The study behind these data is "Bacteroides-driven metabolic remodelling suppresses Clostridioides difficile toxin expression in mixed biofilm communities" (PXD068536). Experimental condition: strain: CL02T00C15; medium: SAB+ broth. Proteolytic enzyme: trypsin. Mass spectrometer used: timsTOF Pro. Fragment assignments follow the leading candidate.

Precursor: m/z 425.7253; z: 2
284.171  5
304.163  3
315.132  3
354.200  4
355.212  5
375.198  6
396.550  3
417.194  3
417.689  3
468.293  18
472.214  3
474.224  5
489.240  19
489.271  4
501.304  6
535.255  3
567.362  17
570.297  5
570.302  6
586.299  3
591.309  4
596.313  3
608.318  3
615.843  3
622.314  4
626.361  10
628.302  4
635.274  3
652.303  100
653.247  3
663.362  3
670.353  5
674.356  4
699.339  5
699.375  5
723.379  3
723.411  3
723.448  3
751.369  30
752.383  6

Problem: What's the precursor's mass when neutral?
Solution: The expression (m/z − 1.00728) × 2 evaluates to 849.436 Da.

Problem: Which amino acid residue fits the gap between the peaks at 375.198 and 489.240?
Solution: For a gap of 114.042, the match is asparagine (N), with residue mass 114.043.

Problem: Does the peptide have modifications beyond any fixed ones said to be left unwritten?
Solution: Nope.

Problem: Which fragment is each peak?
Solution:
* 304.163 = y2
* 375.198 = y3
* 489.240 = y4
* 652.303 = y5
* 751.369 = y6
* 472.214 = y4-NH3
* 635.274 = y5-NH3

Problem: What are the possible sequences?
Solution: VVYNAER (confidence 0.99)

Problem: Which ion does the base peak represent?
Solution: m/z 652.303 is identified as y5, representing the last 5 residues (YNAER), charge 1+.

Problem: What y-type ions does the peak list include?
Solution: y2, y3, y4, y5 and y6.